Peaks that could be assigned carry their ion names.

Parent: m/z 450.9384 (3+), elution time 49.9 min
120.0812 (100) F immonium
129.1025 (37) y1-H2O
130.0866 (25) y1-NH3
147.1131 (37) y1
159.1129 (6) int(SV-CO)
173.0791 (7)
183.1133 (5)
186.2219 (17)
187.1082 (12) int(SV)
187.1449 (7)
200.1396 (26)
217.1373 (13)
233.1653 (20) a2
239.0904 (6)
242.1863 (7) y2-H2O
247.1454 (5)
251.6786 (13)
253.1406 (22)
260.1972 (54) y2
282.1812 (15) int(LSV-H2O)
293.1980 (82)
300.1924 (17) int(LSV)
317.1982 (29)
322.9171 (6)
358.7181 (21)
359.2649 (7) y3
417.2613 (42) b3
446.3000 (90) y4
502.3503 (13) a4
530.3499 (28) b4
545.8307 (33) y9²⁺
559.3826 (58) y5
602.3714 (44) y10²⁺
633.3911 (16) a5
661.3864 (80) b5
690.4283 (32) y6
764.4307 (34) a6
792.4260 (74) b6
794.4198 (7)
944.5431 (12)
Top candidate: FLRIMMLSVLK
Certainty: 99%
Modified residues: none | Molecular formula: C63H111N15O13S2 | Theoretical neutral mass: 1349.7927 Da | Error: +0.5 ppm | Share of listed intensity explained: 76% | Backbone bonds with an ion: 10 of 10 | Protein match: UDP-glucose:glycoprotein glucosyltransferase 1 (UGGT1, Q9NYU2) | Protein's organism: Homo sapiens | Residues the ladder does not order: none

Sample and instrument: The sample was taken from Homo sapiens. Proteins were proteolysed with trypsin. The experiment used HCD for fragmentation.